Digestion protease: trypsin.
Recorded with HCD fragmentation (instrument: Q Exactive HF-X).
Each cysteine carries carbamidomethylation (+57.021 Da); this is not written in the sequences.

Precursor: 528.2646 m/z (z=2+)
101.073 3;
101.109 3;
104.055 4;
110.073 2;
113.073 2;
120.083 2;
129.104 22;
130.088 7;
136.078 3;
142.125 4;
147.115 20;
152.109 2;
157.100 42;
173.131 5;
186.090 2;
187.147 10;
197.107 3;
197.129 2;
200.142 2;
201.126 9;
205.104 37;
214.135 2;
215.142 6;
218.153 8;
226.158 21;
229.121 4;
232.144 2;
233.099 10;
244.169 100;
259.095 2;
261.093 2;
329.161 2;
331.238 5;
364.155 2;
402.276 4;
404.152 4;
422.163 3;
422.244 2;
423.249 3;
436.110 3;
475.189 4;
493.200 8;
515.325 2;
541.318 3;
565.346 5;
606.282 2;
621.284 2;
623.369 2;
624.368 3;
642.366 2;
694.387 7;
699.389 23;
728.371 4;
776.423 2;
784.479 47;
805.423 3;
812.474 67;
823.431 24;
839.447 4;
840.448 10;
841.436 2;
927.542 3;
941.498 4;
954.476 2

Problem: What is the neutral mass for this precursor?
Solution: 1054.515 Da, where the mass equals 2 times (m/z − 1.00728).

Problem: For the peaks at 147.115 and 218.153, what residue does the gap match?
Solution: The peaks are 71.038 apart, matching alanine (A) with residue mass 71.037.

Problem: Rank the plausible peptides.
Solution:
* TMEEYAIAK, probability 99%

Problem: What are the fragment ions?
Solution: 101.11 imm. K, 104.06 imm. M, 129.10 y1-18, 130.09 y1-17, 136.08 imm. Y, 147.12 y1, 200.14 y2-18, 201.13 y2-17, 205.10 a2, 218.15 y2, 233.10 b2, 331.24 y3, 364.16 internal EYA, 402.28 y4, 404.15 internal EEY-18, 422.16 internal EEY, 493.20 internal EEYA, 565.35 y5, 694.39 y6, 805.42 y7-18, 823.43 y7, 954.48 y8

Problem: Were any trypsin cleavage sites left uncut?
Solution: Zero.

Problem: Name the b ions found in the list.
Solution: b2.